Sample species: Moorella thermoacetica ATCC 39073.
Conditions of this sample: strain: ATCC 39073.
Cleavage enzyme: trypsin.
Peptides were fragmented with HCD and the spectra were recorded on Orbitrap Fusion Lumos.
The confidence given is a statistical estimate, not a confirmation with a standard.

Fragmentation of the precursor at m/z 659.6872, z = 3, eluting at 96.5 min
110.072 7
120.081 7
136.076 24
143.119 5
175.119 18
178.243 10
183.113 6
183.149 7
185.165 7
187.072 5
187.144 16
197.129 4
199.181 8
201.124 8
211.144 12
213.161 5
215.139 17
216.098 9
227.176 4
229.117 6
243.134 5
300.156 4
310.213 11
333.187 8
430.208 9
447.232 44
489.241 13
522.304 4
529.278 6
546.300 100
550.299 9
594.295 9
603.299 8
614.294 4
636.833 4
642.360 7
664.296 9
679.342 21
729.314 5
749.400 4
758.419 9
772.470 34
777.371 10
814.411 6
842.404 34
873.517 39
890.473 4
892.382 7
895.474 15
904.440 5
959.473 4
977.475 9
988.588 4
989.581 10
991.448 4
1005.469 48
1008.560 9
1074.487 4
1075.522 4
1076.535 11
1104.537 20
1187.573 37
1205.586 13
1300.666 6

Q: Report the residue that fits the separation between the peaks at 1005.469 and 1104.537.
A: The interval measures 99.068 and matches valine (V), residue mass 99.068.

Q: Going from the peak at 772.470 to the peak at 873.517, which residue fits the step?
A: The gap amounts to 101.047; the matching residue is threonine (T) at residue mass 101.048.

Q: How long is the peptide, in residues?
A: It contains 17 residues.

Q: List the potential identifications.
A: LDIAHEYYVTIIVNSAR (prob. 0.99)

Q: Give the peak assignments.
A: immonium H (110.072); immonium Y (136.076); y1 (175.119); internal IV-CO (185.165); internal TI-CO (187.144); internal TI-H2O (197.129); internal II-CO (199.181); a2 (201.124); internal IV (213.161); internal TI (215.139); internal II (227.176); b2 (229.117); internal DIA (300.156); y3 (333.187); y4-NH3 (430.208); y4 (447.232); a5 (522.304); y5-NH3 (529.278); y5 (546.300); b5 (550.299); b10-H2O^2 (594.295); b10^2 (603.299); y6-NH3 (642.360); b6 (679.342); y7 (772.470); a7 (814.411); b7 (842.404); y8 (873.517); a8 (977.475); b8 (1005.469); b9 (1104.537); b10-H2O (1187.573); b10 (1205.586); b11-H2O (1300.666)

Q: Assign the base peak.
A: m/z 546.300 is identified as y5, representing the last 5 residues (VNSAR), charge 1+.